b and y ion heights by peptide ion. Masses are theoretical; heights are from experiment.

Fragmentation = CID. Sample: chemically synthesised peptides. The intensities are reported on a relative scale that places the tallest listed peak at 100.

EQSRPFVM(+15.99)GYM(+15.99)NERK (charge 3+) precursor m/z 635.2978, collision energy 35
> 251.12[2] b4++
> 258.11[5] b2
> 273.65[2] y4++
> 299.65[2] b5++
> 303.21[40] y2
> 345.14[3] b3
> 347.17[8] y5++
> 373.19[2] b6++
> 422.72[10] b7++
> 428.70[6] y6++
> 432.26[11] y3
> 457.21[30] y7++
> 496.24[14] b8++
> 501.24[17] b4
> 524.75[8] b9++
> 530.73[28] y8++
> 546.30[24] y4
> 580.27[27] y9++
> 598.29[11] b5
> 679.80[7] b11++
> 693.33[30] y5
> 702.33[40] y11++
> 736.82[6] b12++
> 745.36[11] b6
> 780.38[11] y12++
> 801.34[20] b13++
> 823.89[100] y13++
> 844.43[28] b7
> 856.40[26] y6
> 879.39[25] b14++
> 887.92[7] y14++
> 913.42[33] y7
> 991.47[10] b8
> 1048.49[5] b9
> 1060.46[7] y8
> 1159.52[2] y9
> 1211.55[1] b10
> 1358.59[1] b11
> 1403.64[1] y11

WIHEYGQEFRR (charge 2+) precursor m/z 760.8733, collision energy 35
> 300.17[6] b2
> 331.22[3] y2
> 365.17[5] b5++
> 368.20[3] y5++
> 396.71[3] y6++
> 437.23[46] b3
> 478.24[52] y7++
> 478.29[52] y3
> 522.23[18] b8++
> 542.76[15] y8++
> 566.27[56] b4
> 607.33[10] y4
> 611.29[100] y9++
> 667.83[46] y10++
> 673.82[21] b10++
> 729.34[48] b5
> 735.39[18] y5
> 786.36[8] b6
> 792.41[11] y6
> 914.42[20] b7
> 955.47[70] y7
> 1043.46[38] b8
> 1084.52[15] y8
> 1190.53[7] b9
> 1221.58[4] y9
> 1334.66[1] y10
> 1346.63[59] b10

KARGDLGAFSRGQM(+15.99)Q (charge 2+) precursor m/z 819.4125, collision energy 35
> 294.11[2] y2
> 356.24[10] b3
> 385.22[1] b8++
> 413.26[3] b4
> 422.17[1] y3
> 435.20[1] y7++
> 479.19[1] y4
> 499.23[1] y9++
> 502.27[1] b10++
> 528.29[100] b5
> 580.32[16] b11++
> 613.29[2] y11++
> 635.29[12] y5
> 641.37[5] b6
> 672.86[16] b13++
> 719.85[11] y13++
> 746.38[70] b14++
> 755.36[53] y14++
> 769.43[14] b8
> 869.39[4] y7
> 916.50[7] b9
> 940.43[3] y8
> 997.45[7] y9
> 1003.53[49] b10
> 1110.54[77] y10
> 1159.63[3] b11
> 1216.65[6] b12
> 1225.56[2] y11
> 1282.58[11] y12
> 1438.69[1] y13
> 1491.75[2] b14
> 1509.72[1] y14

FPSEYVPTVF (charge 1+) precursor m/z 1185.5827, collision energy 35
> 332.16[1] b3
> 366.20[1] y3
> 461.20[5] b4
> 463.26[13] y4
> 562.32[3] y5
> 624.27[6] b5
> 723.33[96] b6
> 725.39[3] y6
> 820.39[3] b7
> 854.43[1] y7
> 921.44[14] b8
> 941.46[1] y8
> 1020.50[100] b9
> 1038.51[8] y9

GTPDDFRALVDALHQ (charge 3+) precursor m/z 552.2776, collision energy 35
> 159.08[1] b2
> 256.13[1] b3
> 284.14[1] y2
> 292.15[1] y5++
> 341.68[1] y6++
> 371.16[1] b4
> 395.18[1] b7++
> 397.22[1] y3
> 398.22[1] y7++
> 430.70[1] b8++
> 433.74[1] y8++
> 468.26[6] y4
> 486.18[1] b5
> 487.24[7] b9++
> 536.77[7] b10++
> 583.28[6] y5
> 585.32[15] y10++
> 594.29[1] b11++
> 629.81[2] b12++
> 633.25[1] b6
> 642.84[2] y11++
> 682.35[6] y6
> 686.35[1] b13++
> 700.35[3] y12++
> 748.88[100] y13++
> 754.88[10] b14++
> 789.35[1] b7
> 795.44[1] y7
> 799.40[1] y14++
> 860.39[1] b8
> 866.47[1] y8
> 973.47[1] b9
> 1022.57[1] y9
> 1187.57[1] b11
> 1284.67[1] y11

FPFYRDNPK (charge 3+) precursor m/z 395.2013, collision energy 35
> 147.11[1] y1
> 237.12[1] y4++
> 244.17[1] y2
> 245.13[4] b2
> 315.17[1] y5++
> 356.18[1] b5++
> 358.21[2] y3
> 392.20[1] b3
> 396.70[1] y6++
> 413.70[1] b6++
> 470.24[26] y7++
> 470.72[19] b7++
> 473.24[1] y4
> 518.76[100] y8++
> 519.25[100] b8++
> 555.26[1] b4
> 629.34[1] y5
> 792.40[1] y6
> 939.47[1] y7
> 940.43[1] b7

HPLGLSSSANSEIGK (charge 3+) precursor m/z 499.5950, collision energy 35
> 147.11[1] y1
> 159.11[2] y3++
> 203.12[1] b4++
> 204.13[14] y2
> 235.12[4] b2
> 259.66[1] b5++
> 267.15[1] y5++
> 303.17[4] b6++
> 317.22[6] y3
> 324.17[6] y6++
> 346.69[2] b7++
> 348.20[2] b3
> 359.69[9] y7++
> 390.21[13] b8++
> 403.21[14] y8++
> 405.22[1] b4
> 425.72[29] b9++
> 446.26[18] y4
> 446.72[18] y9++
> 490.24[50] y10++
> 518.31[8] b5
> 526.26[12] b11++
> 533.29[13] y5
> 546.78[1] y11++
> 575.29[10] y12++
> 590.78[11] b12++
> 605.34[13] b6
> 631.83[2] y13++
> 647.33[100] b13++
> 647.34[100] y6
> 675.84[11] b14++
> 680.36[2] y14++
> 692.37[12] b7
> 718.37[17] y7
> 779.40[8] b8
> 805.41[5] y8
> 850.44[3] b9
> 892.44[1] y9
> 964.48[1] b10
> 979.47[1] y10
> 1051.52[1] b11
> 1180.56[1] b12

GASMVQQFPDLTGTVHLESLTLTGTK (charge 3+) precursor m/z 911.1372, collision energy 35
> 305.18[2] y3
> 347.14[10] b4
> 367.23[1] y7++
> 406.23[7] y4
> 446.21[45] b5
> 475.26[2] y9++
> 519.31[4] y5
> 574.27[24] b6
> 600.34[12] y11++
> 620.36[10] y6
> 649.87[5] y12++
> 702.32[50] b7
> 728.90[42] y14++
> 733.45[9] y7
> 779.43[47] y15++
> 820.48[15] y8
> 835.40[3] b16++
> 835.97[35] y16++
> 849.39[100] b8
> 891.95[5] b17++
> 893.48[32] y17++
> 946.45[3] b9
> 949.52[22] y9
> 956.47[5] b18++
> 999.98[1] b19++
> 1061.47[6] b10
> 1062.60[29] y10
> 1107.05[1] b21++
> 1174.56[9] b11
> 1199.66[30] y11
> 1275.60[8] b12
> 1293.15[1] b25++
> 1298.73[7] y12
> 1332.63[2] b13
> 1337.69[1] y25++
> 1399.78[3] y13
> 1433.67[1] b14
> 1456.80[10] y14
> 1532.74[2] b15
> 1557.85[6] y15
> 1670.93[4] y16
> 1782.88[1] b17
> 1883.01[6] y18

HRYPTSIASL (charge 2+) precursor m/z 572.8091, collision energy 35
> 219.13[8] y2
> 290.17[3] y3
> 294.17[8] b2
> 328.17[1] b5++
> 371.69[7] b6++
> 403.26[1] y4
> 428.23[33] b7++
> 457.23[7] b3
> 463.75[100] b8++
> 490.29[2] y5
> 504.28[1] y9++
> 507.26[97] b9++
> 591.33[1] y6
> 655.33[3] b5
> 688.39[5] y7
> 742.36[4] b6
> 851.45[10] y8
> 855.45[19] b7
> 926.48[17] b8
> 1007.55[2] y9
> 1013.52[1] b9

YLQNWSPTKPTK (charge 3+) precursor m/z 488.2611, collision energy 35
> 147.11[1] y1
> 173.11[1] y3++
> 248.16[1] y2
> 277.15[24] b2
> 336.21[8] y6++
> 345.21[4] y3
> 379.72[6] y7++
> 405.21[6] b3
> 472.76[10] y8++
> 473.31[10] y4
> 519.26[3] b4
> 529.79[20] y9++
> 559.79[1] b9++
> 574.36[2] y5
> 593.81[100] y10++
> 608.31[1] b10++
> 650.36[31] y11++
> 658.84[3] b11++
> 671.41[16] y6
> 705.34[3] b5
> 758.44[4] y7
> 792.37[1] b6
> 889.42[1] b7
> 944.52[1] y8
> 990.47[1] b8
> 1058.56[1] y9

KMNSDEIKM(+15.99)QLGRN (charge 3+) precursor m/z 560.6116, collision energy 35
> 230.14[1] y4++
> 231.11[1] b4++
> 260.14[2] b2
> 289.16[1] y2
> 294.17[1] y5++
> 346.18[16] y3
> 353.15[2] b6++
> 367.68[10] y6++
> 374.19[1] b3
> 431.73[12] y7++
> 459.27[15] y4
> 461.22[2] b4
> 473.74[2] b8++
> 488.27[39] y8++
> 547.25[4] b9++
> 552.80[22] y9++
> 576.24[10] b5
> 587.33[18] y5
> 610.31[4] y10++
> 611.28[4] b10++
> 653.82[9] y11++
> 667.83[6] b11++
> 705.29[23] b6
> 710.85[29] y12++
> 734.36[28] y6
> 774.39[8] b13++
> 776.37[100] y13++
> 818.37[22] b7
> 862.46[5] y7
> 946.47[13] b8
> 975.54[1] y8
> 1093.50[1] b9
> 1104.58[1] y9